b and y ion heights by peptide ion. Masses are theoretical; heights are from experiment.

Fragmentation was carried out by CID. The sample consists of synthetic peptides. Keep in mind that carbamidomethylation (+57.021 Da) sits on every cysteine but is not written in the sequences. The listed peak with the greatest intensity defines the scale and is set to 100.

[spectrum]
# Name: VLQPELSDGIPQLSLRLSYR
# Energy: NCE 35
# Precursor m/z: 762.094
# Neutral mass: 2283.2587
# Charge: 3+
M/Z;Abund;assignment
338.18;2;y_2
341.22;14;b_3
347.70;1;y_5 2+
404.25;1;y_6 2+
425.21;1;y_3
438.27;1;b_4
447.76;1;y_7 2+
504.30;1;y_8 2+
538.30;2;y_4
567.31;1;b_5
568.33;1;y_9 2+
616.86;23;y_10 2+
673.40;1;y_11 2+
680.40;4;b_6
694.40;1;y_5
701.91;16;y_12 2+
767.43;1;b_7
802.94;22;y_14 2+
807.48;1;y_6
859.48;6;y_15 2+
882.46;1;b_8
924.00;4;y_16 2+
939.48;1;b_9
974.05;100;b_18 2+
1007.60;1;y_8
1052.56;1;b_10
1055.58;1;b_19 2+
1093.10;1;y_19 2+
1135.66;1;y_9
1149.61;1;b_11
1232.71;1;y_10
1345.80;1;y_11
1390.76;1;b_13
1402.82;1;y_12
1477.79;1;b_14

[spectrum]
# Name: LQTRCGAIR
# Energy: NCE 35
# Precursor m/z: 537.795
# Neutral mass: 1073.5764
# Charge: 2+
M/Z;Abund;assignment
175.12;41;y_1
242.15;20;b_2
250.15;1;b_4 2+
288.20;6;y_2
330.17;1;b_5 2+
343.20;3;b_3
359.24;5;y_3
366.70;5;y_6 2+
394.20;6;b_7 2+
416.26;19;y_4
417.22;23;y_7 2+
450.74;4;b_8 2+
481.25;13;y_8 2+
499.30;24;b_4
576.29;42;y_5
659.33;10;b_5
716.35;12;b_6
732.39;2;y_6
787.39;48;b_7
833.44;3;y_7
900.47;100;b_8
961.50;1;y_8

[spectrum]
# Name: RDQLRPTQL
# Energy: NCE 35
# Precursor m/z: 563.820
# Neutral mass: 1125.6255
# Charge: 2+
M/Z;Abund;assignment
257.14;1;b_4 2+
260.16;10;y_2
272.14;79;b_2
335.19;24;b_5 2+
361.21;5;y_3
364.23;1;y_6 2+
400.19;15;b_3
428.26;1;y_7 2+
434.24;21;b_7 2+
458.26;46;y_4
485.77;31;y_8 2+
513.28;23;b_4
614.36;11;y_5
669.38;33;b_5
727.45;18;y_6
766.43;1;b_6
855.50;100;y_7
867.48;1;b_7
970.53;22;y_8
995.54;1;b_8

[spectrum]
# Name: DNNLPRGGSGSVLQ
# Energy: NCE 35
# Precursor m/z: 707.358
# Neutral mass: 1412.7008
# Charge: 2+
M/Z;Abund;assignment
230.08;9;b_2
260.16;16;y_2
344.12;13;b_3
359.23;2;y_3
384.19;1;b_7 2+
446.26;1;y_4
457.20;28;b_4
479.26;2;y_10 2+
484.73;1;b_10 2+
503.28;3;y_5
528.25;1;b_11 2+
535.80;1;y_11 2+
577.78;10;b_12 2+
590.31;3;y_6
592.82;6;y_12 2+
634.32;56;b_13 2+
647.34;2;y_7
649.84;3;y_13 2+
704.36;1;y_8
710.36;1;b_6
767.38;2;b_7
824.40;4;b_8
860.46;3;y_9
911.43;6;b_9
957.51;100;y_10
968.45;4;b_10
1055.49;8;b_11
1070.60;7;y_11
1154.55;48;b_12
1184.64;1;y_12
1267.64;51;b_13